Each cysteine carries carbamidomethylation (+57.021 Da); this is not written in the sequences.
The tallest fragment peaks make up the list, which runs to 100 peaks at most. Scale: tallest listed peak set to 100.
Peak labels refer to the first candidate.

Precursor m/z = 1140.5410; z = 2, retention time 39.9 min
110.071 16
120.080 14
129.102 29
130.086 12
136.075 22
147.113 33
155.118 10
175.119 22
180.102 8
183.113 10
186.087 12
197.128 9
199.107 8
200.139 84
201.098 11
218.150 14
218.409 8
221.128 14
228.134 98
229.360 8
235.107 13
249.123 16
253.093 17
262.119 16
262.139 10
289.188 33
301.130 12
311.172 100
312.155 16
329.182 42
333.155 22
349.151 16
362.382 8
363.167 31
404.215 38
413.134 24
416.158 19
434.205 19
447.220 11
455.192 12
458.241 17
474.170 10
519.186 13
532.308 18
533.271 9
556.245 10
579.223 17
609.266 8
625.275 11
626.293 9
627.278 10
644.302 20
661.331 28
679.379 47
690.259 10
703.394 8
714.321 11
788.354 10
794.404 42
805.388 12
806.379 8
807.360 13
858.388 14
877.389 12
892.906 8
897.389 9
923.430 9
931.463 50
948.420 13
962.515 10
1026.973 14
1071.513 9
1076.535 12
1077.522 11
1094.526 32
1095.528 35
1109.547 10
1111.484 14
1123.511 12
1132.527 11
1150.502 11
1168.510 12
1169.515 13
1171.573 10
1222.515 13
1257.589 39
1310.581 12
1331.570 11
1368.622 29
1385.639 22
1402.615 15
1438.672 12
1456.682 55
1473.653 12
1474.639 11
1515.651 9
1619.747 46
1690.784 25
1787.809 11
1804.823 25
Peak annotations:
* 147.113 = y1
* 218.150 = y2
* 289.188 = y3
* 404.215 = y4
* 532.308 = y5
* 679.379 = y6
* 794.404 = y7
* 931.463 = y8
* 1094.526 = y9
* 1257.589 = y10
* 1385.639 = y11
* 1456.682 = y12
* 1619.747 = y13
* 1690.784 = y14
* 1804.823 = y15
* 1026.973 = y17++
* 228.134 = b2
* 329.182 = b3
* 661.331 = b6
* 129.102 = y1-H2O
* 130.086 = y1-NH3
* 1368.622 = y11-NH3
* 1438.672 = y12-H2O
* 1787.809 = y15-NH3
* 311.172 = b3-H2O
* 312.155 = b3-NH3
* 458.241 = b4-H2O
* 644.302 = b6-NH3
* 806.379 = b7-H2O
* 807.360 = b7-NH3
* 200.139 = a2
* 186.087 = int NA
* 221.128 = int TF-CO
* 235.107 = int AY
* 249.123 = int TF
* 253.093 = int HD
* 262.119 = int FN
* 301.130 = int YH
* 333.155 = int FNA
* 349.151 = int NAY
* 363.167 = int TFN
* 416.158 = int YHD
* 434.205 = int TFNA
* 455.192 = int QYY
* 579.223 = int YYHD
* 110.071 = Imm-H
* 120.080 = Imm-F
* 136.075 = Imm-Y
* 1095.528 = y9 isotope
Top hit: NLTFNAYAQYYHDFKDAAK
ID confidence: confident, 99%
Mods: none
Precursor mass error: +1.2 ppm
Share of listed intensity explained: 71%
Bonds covered: 17 of 18
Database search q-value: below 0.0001
Precursor neutral mass: 2279.067 Da

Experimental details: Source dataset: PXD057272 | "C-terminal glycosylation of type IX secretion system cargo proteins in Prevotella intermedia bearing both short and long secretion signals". Derived from Prevotella intermedia ATCC 25611 = DSM 20706. Conditions of this sample: strain: ATCC 25611; medium: brain-heart infusion and tryptic soy broth with hemin, vitamin K and cysteine; time: 24 h growth. The enzyme used for digestion was trypsin. Measured on Orbitrap Fusion Lumos.